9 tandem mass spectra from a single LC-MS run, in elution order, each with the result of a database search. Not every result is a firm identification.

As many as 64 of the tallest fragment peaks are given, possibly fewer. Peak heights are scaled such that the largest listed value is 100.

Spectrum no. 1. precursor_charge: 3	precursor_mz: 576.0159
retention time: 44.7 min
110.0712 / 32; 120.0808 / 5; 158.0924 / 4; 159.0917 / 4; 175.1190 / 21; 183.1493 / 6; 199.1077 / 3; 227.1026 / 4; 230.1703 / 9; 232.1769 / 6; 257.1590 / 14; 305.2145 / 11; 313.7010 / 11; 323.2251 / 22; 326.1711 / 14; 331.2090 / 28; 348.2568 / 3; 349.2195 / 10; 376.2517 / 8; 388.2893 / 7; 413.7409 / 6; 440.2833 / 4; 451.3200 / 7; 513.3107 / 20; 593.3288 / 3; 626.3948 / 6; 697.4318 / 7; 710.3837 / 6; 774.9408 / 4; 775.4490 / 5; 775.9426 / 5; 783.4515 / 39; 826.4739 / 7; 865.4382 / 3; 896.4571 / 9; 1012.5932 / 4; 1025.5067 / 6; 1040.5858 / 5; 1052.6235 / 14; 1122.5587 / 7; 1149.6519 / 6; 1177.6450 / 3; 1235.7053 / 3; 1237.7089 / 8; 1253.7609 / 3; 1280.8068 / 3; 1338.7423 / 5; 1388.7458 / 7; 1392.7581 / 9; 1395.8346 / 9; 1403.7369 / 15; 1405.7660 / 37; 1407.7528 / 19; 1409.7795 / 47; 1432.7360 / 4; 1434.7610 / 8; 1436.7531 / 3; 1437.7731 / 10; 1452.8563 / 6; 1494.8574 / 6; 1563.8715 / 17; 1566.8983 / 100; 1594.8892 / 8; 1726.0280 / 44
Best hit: (tmtpro)-SITLK(tmtpro)EDGVR
Probability correct: 40%
Peak identities:
158.0924  y(1)-NH3
175.1190  y(1)
257.1590  y(2)-NH3
305.2145  whole tag
331.2090  y(3)
1280.8068  b(6)
1395.8346  b(7)
1452.8563  b(8)
1726.0280  parent

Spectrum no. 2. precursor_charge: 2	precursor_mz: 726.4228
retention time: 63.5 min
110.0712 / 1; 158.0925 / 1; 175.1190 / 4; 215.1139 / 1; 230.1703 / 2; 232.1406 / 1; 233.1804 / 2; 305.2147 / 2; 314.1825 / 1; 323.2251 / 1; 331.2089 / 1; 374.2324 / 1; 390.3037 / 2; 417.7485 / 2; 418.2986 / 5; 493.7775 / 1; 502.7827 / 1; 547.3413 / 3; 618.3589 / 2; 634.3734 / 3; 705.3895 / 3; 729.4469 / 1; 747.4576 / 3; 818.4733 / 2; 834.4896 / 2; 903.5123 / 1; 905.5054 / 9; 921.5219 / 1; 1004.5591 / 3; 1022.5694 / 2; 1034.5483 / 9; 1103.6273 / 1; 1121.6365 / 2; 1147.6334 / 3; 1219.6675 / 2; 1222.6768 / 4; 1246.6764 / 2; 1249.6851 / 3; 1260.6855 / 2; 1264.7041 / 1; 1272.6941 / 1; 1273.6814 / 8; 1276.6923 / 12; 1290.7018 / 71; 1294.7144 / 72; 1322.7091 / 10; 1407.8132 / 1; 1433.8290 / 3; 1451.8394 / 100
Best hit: (tmtpro)-LESISSTVVGR
Probability correct: 99%
Error: -0.4 ppm
Intensity explained: 45%
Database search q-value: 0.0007
Protein: BTB/POZ domain-containing protein 8 (Btbd8, D4A0X3)
Peak identities:
158.0925  y(1)-NH3
175.1190  y(1)
215.1139  y(2)-NH3
232.1406  y(2)
305.2147  whole tag
314.1825  y(3)-NH3
331.2089  y(3)
390.3037  a(1)
418.2986  b(1)
547.3413  b(2)
618.3589  y(6)
634.3734  b(3)
705.3895  y(7)
729.4469  b(4)-H2O
747.4576  b(4)
818.4733  y(8)
834.4896  b(5)
903.5123  b(6)-H2O
905.5054  y(9)
921.5219  b(6)
1004.5591  b(7)-H2O
1022.5694  b(7)
1034.5483  y(10)
1103.6273  b(8)-H2O
1121.6365  b(8)
1451.8394  parent

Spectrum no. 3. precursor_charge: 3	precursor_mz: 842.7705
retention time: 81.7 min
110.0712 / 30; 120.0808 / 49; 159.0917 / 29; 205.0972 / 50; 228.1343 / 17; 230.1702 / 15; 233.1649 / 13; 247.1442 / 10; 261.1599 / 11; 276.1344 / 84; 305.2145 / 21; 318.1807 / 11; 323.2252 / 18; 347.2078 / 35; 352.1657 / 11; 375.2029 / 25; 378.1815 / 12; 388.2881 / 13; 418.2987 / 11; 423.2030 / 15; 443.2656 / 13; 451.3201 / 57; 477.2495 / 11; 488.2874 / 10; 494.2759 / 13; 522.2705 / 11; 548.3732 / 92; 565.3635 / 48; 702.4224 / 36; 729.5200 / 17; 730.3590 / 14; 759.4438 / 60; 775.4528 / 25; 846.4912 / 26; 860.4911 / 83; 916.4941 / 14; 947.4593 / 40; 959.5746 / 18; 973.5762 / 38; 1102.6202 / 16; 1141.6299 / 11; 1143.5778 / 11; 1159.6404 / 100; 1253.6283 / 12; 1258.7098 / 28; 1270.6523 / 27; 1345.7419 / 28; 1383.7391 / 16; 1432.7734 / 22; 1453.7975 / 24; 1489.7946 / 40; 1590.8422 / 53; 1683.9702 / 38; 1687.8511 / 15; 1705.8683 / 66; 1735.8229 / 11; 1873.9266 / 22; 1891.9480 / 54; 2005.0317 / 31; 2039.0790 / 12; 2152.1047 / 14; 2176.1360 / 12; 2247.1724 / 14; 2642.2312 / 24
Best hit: FGAVFLWDTGSSVGEITGHNK(tmtpro)
Probability correct: 99%
Error: +0.8 ppm
Intensity explained: 68%
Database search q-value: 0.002
Protein: WD repeat-containing protein 1 (Wdr1, Q5RKI0)
Peak identities:
110.0712  Imm-H
120.0808  Imm-F
159.0917  Imm-W
205.0972  b(2)
228.1343  GAV internal
233.1649  FL-CO internal
247.1442  VF internal
261.1599  FL internal
276.1344  b(3)
305.2145  whole tag
318.1807  AVF internal
347.2078  a(4)
375.2029  b(4)
451.3201  y(1)
494.2759  a(5)
522.2705  b(5)
565.3635  y(2)
702.4224  y(3)
759.4438  y(4)
860.4911  y(5)
973.5762  y(6)
1102.6202  y(7)
1141.6299  y(8)-H2O
1159.6404  y(8)
1258.7098  y(9)
1345.7419  y(10)
1432.7734  y(11)
1489.7946  y(12)
1590.8422  y(13)
1687.8511  y(14)-H2O
1705.8683  y(14)
1873.9266  y(15)-H2O
1891.9480  y(15)
2005.0317  y(16)
2152.1047  y(17)

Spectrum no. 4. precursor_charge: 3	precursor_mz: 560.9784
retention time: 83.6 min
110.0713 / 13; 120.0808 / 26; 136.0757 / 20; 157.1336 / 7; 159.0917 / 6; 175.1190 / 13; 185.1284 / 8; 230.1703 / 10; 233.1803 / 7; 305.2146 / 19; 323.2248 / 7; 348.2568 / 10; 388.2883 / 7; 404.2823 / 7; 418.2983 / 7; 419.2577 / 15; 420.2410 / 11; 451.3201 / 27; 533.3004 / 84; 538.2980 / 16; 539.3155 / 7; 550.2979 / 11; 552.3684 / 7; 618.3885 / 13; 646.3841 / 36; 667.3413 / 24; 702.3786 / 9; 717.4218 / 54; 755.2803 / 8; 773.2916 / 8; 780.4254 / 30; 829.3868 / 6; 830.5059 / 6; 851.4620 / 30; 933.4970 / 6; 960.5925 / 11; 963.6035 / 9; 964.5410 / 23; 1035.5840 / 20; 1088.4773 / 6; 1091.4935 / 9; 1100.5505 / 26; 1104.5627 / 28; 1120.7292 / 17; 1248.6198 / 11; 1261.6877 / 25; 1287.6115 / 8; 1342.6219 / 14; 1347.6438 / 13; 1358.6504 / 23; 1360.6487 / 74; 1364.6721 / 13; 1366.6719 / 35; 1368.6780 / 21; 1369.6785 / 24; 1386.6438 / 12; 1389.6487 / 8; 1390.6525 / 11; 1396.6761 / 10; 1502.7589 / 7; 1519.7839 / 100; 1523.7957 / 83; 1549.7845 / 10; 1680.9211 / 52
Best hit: unknown

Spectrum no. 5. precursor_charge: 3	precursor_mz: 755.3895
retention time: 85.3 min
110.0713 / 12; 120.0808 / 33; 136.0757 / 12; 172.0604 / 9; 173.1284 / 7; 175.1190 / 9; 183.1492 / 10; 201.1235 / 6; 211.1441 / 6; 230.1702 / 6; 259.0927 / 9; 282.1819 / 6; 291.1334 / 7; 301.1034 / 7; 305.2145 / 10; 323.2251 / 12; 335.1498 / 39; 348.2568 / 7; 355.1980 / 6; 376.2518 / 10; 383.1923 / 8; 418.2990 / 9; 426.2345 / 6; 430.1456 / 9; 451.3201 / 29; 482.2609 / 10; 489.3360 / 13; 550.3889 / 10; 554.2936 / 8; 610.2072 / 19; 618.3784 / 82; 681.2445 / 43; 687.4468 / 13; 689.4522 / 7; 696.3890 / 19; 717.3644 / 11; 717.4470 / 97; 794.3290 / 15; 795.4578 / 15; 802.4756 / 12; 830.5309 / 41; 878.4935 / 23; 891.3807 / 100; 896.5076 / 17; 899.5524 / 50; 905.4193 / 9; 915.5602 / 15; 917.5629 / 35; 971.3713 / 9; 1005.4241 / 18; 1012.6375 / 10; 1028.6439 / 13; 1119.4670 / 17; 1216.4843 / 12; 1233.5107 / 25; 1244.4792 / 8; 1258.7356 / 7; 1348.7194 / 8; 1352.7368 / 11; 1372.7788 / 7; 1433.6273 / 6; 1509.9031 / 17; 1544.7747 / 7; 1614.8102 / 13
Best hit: (tmtpro)-ALEVLSINNNPLAC(cam)DC(cam)R selected as M+1
Probability correct: 99%
Intensity explained: 63%
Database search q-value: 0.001
Protein: Leucine rich repeat and Ig domain containing 2 (Lingo2, M0R752)
Peak identities:
173.1284  LS-CO internal
175.1190  y(1)
183.1492  PL-CO internal
201.1235  LS internal
211.1441  PL internal
282.1819  PLA internal
305.2145  whole tag
335.1498  y(2)
348.2568  a(1)
376.2518  b(1)
489.3360  b(2)
610.2072  y(4)
618.3784  b(3)
681.2445  y(5)
689.4522  a(4)
717.4470  b(4)
794.3290  y(6)
830.5309  b(5)
891.3807  y(7)
899.5524  b(6)-H2O
917.5629  b(6)
1005.4241  y(8)
1012.6375  b(7)-H2O
1119.4670  y(9)
1216.4843  y(10)-NH3
1233.5107  y(10)
1258.7356  b(9)
1372.7788  b(10)
1433.6273  y(12)

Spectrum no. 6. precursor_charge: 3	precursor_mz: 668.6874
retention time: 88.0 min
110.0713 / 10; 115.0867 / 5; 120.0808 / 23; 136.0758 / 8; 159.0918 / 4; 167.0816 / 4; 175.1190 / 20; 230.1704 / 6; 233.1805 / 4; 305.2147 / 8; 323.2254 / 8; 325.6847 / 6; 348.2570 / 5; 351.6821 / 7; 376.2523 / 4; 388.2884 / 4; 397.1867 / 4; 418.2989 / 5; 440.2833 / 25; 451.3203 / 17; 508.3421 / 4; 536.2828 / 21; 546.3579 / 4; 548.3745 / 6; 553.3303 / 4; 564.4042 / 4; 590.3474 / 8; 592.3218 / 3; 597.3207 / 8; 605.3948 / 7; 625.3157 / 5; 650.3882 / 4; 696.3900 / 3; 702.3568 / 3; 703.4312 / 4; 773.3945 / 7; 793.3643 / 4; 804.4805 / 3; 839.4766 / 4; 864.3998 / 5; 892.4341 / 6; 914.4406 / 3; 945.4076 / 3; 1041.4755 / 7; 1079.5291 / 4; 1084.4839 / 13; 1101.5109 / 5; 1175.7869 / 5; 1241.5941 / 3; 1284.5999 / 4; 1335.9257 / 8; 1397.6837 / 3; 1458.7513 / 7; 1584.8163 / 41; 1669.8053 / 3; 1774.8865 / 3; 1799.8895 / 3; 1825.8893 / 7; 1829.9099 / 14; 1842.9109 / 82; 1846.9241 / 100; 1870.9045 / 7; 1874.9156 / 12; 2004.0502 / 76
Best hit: (tmtpro)-DAVITVPAFFNQAER and a sodium ion in place of a proton (+21.982 Da), position not fixed by the fragments
Probability correct: 90%
Protein: Hypoxia up-regulated protein 1 (Hyou1, Q63617)
Peak identities:
120.0808  Imm-F
175.1190  y(1)
305.2147  whole tag
590.3474  b(3)
703.4312  b(4)
804.4805  b(5)
1084.4839  y(9)-NH3
1101.5109  y(9)
1284.5999  y(11)-NH3
1397.6837  y(12)-NH3
1584.8163  y(14)
2004.0502  parent

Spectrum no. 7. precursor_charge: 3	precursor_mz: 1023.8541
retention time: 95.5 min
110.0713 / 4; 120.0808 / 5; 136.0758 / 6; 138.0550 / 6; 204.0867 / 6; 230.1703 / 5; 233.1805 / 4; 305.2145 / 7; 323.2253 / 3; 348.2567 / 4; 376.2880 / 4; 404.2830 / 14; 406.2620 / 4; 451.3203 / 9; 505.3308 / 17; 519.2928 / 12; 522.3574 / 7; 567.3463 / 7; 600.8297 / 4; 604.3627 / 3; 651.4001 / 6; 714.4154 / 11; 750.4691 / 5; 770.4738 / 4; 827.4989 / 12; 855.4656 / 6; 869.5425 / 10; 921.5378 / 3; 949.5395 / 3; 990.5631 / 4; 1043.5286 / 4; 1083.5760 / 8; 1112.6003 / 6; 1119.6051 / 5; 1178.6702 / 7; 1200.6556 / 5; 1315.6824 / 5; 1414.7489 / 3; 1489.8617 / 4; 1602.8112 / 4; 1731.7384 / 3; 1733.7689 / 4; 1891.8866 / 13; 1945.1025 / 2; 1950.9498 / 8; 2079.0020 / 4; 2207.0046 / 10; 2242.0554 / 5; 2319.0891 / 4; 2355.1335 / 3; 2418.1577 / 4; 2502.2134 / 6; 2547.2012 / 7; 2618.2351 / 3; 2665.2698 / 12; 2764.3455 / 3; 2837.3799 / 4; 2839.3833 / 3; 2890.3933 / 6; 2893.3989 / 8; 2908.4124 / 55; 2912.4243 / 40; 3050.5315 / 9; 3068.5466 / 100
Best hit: (tmtpro)-VYFIYEGYQGMVDGGSNIVEAK(tmtpro) plus a sodium ion in place of a proton (+21.982 Da), site not determined
Probability correct: 90%
Protein: ATP-dependent 6-phosphofructokinase, platelet type (Pfkp, P47860)
Peak identities:
120.0808  Imm-F
136.0758  Imm-Y
305.2145  whole tag
376.2880  a(1)
404.2830  b(1)
451.3203  y(1)
505.3308  y(2)-NH3
522.3574  y(2)
567.3463  b(2)
651.4001  y(3)
714.4154  b(3)
750.4691  y(4)
827.4989  b(4)
990.5631  b(5)
1119.6051  b(6)
1178.6702  y(9)
1315.6824  y(10)
1414.7489  y(11)
1602.8112  y(13)
1891.8866  b(13)
1950.9498  y(16)
2207.0046  b(17)

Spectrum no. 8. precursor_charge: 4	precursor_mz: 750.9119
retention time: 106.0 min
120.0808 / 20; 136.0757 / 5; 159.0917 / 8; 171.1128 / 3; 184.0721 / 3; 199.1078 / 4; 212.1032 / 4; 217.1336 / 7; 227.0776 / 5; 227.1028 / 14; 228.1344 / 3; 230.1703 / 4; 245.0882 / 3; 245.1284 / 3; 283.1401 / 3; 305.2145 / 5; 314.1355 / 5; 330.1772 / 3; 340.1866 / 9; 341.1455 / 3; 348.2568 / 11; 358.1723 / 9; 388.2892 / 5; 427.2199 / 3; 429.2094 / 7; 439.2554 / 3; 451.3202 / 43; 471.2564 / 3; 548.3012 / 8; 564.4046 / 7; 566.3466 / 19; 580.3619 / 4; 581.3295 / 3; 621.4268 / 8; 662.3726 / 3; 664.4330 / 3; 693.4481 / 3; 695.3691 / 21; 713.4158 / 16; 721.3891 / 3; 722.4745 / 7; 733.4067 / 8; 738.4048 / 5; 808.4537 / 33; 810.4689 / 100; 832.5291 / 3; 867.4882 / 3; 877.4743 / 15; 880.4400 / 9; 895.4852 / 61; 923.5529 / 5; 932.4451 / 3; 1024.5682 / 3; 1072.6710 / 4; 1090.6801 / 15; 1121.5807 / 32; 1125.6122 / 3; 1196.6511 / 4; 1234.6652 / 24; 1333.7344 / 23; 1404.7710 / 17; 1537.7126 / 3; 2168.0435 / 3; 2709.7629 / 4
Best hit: (tmtpro)-NEFLSPELVAAASAVADSLPFDK(tmtpro) selected as M+1
Probability correct: 99%
Intensity explained: 74%
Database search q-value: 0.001
Protein: Small ribosomal subunit protein mS31 (Mrps31, B0BN56)
Peak identities:
120.0808  Imm-F
171.1128  VA internal
199.1078  PE-CO internal
217.1336  PF-CO internal
227.1028  PE internal
245.1284  PF internal
305.2145  whole tag
314.1355  SPE internal
340.1866  PEL internal
427.2199  LSPE internal
439.2554  PELV internal
451.3202  y(1)
548.3012  b(2)
566.3466  y(2)
581.3295  PELVAA internal
695.3691  b(3)
713.4158  y(3)
808.4537  b(4)
810.4689  y(4)
867.4882  a(5)
877.4743  b(5)-H2O
895.4852  b(5)
923.5529  y(5)
1121.5807  b(7)
1125.6122  y(7)
1196.6511  y(8)
1234.6652  b(8)
1333.7344  b(9)
1404.7710  b(10)

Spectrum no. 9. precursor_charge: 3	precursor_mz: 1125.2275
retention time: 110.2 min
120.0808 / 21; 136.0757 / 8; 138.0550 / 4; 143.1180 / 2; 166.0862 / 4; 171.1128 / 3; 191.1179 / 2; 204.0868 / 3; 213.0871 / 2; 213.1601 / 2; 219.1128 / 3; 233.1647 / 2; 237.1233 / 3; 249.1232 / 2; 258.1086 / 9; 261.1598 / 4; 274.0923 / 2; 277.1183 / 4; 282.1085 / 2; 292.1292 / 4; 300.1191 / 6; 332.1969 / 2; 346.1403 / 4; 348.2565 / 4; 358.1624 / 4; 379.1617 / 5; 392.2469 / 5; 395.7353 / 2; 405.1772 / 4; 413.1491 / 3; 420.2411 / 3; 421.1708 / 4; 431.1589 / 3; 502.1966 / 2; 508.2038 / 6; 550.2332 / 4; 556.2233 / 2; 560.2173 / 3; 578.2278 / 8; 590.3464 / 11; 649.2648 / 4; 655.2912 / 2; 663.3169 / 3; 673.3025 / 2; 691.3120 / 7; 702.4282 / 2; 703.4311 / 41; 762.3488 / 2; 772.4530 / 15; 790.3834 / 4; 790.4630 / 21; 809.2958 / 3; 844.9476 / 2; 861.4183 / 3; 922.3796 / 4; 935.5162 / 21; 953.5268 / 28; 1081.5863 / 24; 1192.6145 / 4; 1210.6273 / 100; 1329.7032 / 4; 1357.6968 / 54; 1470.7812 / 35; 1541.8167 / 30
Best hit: (tmtpro)-DGLISYQEFLAFESVLC(cam)APDSMFIVAF
Probability correct: 90%
Error: -0.5 ppm
Intensity explained: 88%
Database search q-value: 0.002
Peak identities:
120.0808  Imm-F
136.0757  Imm-Y
143.1180  GL-CO internal
166.0862  y(1)
171.1128  GL internal
213.0871  PD internal
213.1601  VL internal
219.1128  y(2)-H2O
233.1647  FL-CO internal
237.1233  y(2)
249.1232  EF-CO internal
258.1086  QE internal
261.1598  FL internal
277.1183  EF internal
282.1085  PDS-H2O internal
292.1292  YQ internal
300.1191  PDS internal
332.1969  FLA internal
379.1617  SYQ internal
392.2469  a(1)
405.1772  QEF internal
420.2411  b(1)
421.1708  YQE internal
431.1589  PDSM internal
508.2038  SYQE internal
578.2278  PDSMF internal
590.3464  b(3)
691.3120  PDSMFI internal
703.4311  b(4)
772.4530  b(5)-H2O
790.4630  b(5)
935.5162  b(6)-H2O
953.5268  b(6)
1081.5863  b(7)
1192.6145  b(8)-H2O
1210.6273  b(8)
1329.7032  a(9)
1357.6968  b(9)
1470.7812  b(10)
1541.8167  b(11)

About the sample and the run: Source species: Rattus norvegicus. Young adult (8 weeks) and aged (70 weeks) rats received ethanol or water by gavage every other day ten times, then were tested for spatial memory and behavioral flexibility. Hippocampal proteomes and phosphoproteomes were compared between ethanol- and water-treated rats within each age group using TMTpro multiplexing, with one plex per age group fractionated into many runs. The sample: material: hippocampus; time: aged (70 weeks old at start); tmt mix: ethanol gavage and water gavage rats; fraction: 7. Peptides were produced with trypsin as the protease. Data acquired on Q Exactive HF.